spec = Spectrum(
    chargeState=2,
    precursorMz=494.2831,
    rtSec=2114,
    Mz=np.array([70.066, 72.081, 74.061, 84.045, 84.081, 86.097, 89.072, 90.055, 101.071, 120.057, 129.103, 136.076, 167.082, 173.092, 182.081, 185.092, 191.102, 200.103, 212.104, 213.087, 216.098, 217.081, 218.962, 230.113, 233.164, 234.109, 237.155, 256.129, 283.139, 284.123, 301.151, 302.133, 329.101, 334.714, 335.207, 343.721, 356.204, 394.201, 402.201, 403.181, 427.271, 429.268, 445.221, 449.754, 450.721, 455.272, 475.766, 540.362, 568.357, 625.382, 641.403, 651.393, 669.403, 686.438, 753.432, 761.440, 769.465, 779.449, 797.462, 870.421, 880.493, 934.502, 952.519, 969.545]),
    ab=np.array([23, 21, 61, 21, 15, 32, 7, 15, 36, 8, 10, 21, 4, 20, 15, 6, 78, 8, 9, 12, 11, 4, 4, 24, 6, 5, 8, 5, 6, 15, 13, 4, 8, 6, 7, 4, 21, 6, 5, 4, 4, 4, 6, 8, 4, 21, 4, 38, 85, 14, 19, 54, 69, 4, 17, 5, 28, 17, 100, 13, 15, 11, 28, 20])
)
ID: AQRVLTQTA, almost certain, 99%
Modifications: none
Elemental formula: C41H74N14O14
Monoisotopic mass: 986.5509 Da
Precursor error: +0.8 ppm
Cleavages seen: 7 of 8
From protein: Sterol regulatory element-binding protein 2 (SREBF2, Q12772)
Protein positions: 208-216
Taxon: Homo sapiens
Precursor neutral mass: 986.552 Da
Order taken from the database: A1-Q2
Peaks accounted for: 90.055 y1, 191.102 y2, 200.103 b2, 356.204 b3, 455.272 b4, 568.357 b5, 669.403 b6, 335.207 b6^2, 797.462 b7, 449.754 b8^2, 173.092 y2-H2O, 301.151 y3-H2O, 302.133 y3-NH3, 402.201 y4-H2O, 403.181 y4-NH3, 651.393 b6-H2O, 779.449 b7-H2O, 880.493 b8-H2O, 540.362 a5, 769.465 a7, 212.104 TQ-H2O internal, 230.113 TQ internal, 72.081 V immonium, 74.061 T immonium, 84.045 Q-NH3 immonium, 86.097 L/I immonium, 101.071 Q immonium

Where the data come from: Derived from Homo sapiens. The peptides went into the measurement without being digested by a protease. The spectra were recorded on orbitrap.